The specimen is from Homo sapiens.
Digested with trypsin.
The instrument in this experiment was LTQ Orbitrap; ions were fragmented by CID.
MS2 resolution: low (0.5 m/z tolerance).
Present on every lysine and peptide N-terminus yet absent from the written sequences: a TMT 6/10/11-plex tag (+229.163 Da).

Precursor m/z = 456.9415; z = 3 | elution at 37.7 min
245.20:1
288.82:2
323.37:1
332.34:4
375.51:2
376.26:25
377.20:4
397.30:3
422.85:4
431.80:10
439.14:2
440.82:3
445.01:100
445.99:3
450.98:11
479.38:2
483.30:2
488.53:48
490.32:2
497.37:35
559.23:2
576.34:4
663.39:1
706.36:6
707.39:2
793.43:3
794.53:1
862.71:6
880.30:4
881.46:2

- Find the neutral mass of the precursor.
  The neutral mass is 1367.803 Da, from (m/z − 1.00728) × 3.

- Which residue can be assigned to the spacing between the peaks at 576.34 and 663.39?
  The gap is 87.05, which matches serine (S), residue mass 87.03.

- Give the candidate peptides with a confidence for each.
  VETFSSLK (confidence 99%)

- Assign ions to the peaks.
  488.53 [b7-H2O^2], 497.37 [b7^2], 376.26 [y1], 450.98 [precursor-H2O^3], 431.80 [b6-H2O^2], 706.36 [b4], 377.20 [y1 13C], 880.30 [b6], 576.34 [y3], 332.34 [y4^2], 440.82 [b6^2], 793.43 [b5], 288.82 [y3^2], 881.46 [b6 13C], 707.39 [b4 13C], 794.53 [b5 13C], 663.39 [y4]

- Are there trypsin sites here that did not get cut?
  No, none.

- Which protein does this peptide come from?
  Zinc finger C3HC-type protein 1 (ZC3HC1, Q86WB0), residues 82 to 89.